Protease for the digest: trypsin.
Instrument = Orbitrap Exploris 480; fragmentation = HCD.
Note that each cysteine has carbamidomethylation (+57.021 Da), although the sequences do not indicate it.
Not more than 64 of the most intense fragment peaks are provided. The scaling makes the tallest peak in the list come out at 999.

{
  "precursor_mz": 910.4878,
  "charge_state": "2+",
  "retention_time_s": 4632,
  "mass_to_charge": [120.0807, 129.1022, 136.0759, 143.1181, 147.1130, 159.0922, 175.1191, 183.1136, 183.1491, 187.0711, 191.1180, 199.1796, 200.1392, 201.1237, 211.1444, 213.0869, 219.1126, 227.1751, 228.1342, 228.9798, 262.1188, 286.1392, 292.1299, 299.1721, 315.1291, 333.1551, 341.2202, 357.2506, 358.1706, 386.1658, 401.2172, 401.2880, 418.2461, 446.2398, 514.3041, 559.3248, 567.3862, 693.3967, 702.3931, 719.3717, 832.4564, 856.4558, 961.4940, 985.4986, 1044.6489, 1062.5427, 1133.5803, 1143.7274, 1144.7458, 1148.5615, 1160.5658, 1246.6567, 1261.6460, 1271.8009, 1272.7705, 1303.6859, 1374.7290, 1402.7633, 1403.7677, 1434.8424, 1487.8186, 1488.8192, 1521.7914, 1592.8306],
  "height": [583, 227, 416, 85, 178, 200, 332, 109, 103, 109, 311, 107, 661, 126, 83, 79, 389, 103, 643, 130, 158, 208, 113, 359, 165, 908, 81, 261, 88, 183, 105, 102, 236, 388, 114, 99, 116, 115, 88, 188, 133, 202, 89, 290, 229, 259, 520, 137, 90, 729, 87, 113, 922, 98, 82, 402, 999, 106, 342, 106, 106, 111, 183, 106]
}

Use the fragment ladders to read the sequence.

The neutral mass of the precursor (m/z 910.4878, 2+) is 1818.961 Da.

Reading from the C-terminal end, the y series starts at water plus a proton (19.018):
y1 175.1191: +156.1013 = R
y3 401.2880: +226.1689 = a gap consistent with L/I + L/I
y5 693.3967: +292.1087 = possibly E + Y (order not shown)
y6 856.4558: +163.0591 = Y
y7 985.4986: +129.0428 = E
y8 1148.5615: +163.0629 = Y
y9 1261.6460: +113.0845 = L/I
y10 1374.7290: +113.0830 = L/I
y11 1487.8186: +113.0896 = L/I
Taking the last y ion from MH+ leaves 332.15 = an unresolved gap

Here is the b series, read from the N-terminus and starting from a proton (1.007):
b2 219.1126: +218.1053 = possibly A + F (order not shown)
b3 333.1551: +114.0425 = N
b4 446.2398: +113.0847 = L/I
b5 559.3248: +113.0850 = L/I

What the steps support is <218.1053>NLLLYEY<292.1087><226.1689>R; they leave the rest open. Mass does not tell L from I, so L stands for either.

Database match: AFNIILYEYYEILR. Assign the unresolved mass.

AF accounts for the 218.1053 gap (calc. 218.106).
YE accounts for the 292.1087 gap (calc. 292.106).
IL accounts for the 226.1689 gap (calc. 226.168).
The peptide's calculated mass is 1818.956 Da.

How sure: 0.99
Peaks accounted for:
mz,ion
120.08,F immonium
136.08,Y immonium
175.12,y1
191.12,a2
199.18,int(II-CO)
200.14,int(NI-CO)
219.11,b2
227.18,int(II)
228.13,int(NI)
262.12,int(FN)
333.16,b3
341.22,int(NII)
401.29,y3
418.25,a4
446.24,b4
559.32,b5
693.40,y5
856.46,y6
985.50,y7
1148.56,y8
1261.65,y9
1374.73,y10
1487.82,y11
1488.82,y11 isotope